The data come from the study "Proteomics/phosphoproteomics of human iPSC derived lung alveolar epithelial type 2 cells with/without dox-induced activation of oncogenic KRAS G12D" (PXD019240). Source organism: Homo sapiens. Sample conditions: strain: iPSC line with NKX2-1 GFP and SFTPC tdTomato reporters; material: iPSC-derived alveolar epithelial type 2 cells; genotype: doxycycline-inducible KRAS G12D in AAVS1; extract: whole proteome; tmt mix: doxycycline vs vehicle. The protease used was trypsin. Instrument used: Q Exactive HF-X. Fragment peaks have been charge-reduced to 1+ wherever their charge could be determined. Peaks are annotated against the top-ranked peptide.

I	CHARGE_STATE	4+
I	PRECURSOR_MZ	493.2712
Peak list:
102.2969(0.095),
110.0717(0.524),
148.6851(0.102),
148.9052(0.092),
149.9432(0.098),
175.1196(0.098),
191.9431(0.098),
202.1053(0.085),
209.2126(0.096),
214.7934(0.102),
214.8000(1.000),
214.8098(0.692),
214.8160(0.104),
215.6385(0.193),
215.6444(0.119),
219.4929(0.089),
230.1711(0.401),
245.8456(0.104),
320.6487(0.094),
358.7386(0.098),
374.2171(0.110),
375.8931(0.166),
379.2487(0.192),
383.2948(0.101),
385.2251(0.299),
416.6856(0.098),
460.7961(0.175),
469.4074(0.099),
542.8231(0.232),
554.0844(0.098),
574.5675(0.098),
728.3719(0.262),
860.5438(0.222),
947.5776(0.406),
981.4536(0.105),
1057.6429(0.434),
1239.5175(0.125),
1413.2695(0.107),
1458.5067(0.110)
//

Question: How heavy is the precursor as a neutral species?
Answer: Neutral mass = 4 × (m/z − 1.00728) = 1969.056 Da.

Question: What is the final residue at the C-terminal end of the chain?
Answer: It is arginine (R).

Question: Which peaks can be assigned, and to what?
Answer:
ion	m/z
y1	175.12
y3	374.22
y6	728.37
b3	860.54
b4	947.58
b5(2+)	542.82
immonium H	110.07
tag ion	230.17

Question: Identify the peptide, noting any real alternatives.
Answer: {"[TMT6plex]-K[TMT6plex]IC[Carbamidomethyl]SHSAPEQQAR": "99%"}

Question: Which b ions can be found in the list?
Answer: b3, b4 and b5.

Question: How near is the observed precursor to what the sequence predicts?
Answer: Theoretical m/z 493.2715; mass error -0.6 ppm.

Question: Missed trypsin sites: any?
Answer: Cleavage was missed after K1, for a total of 1.

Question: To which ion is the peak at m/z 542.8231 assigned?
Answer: m/z 542.8231 is assigned as b5(2+), that is, the first 5 residues (KICSH), charge 2+.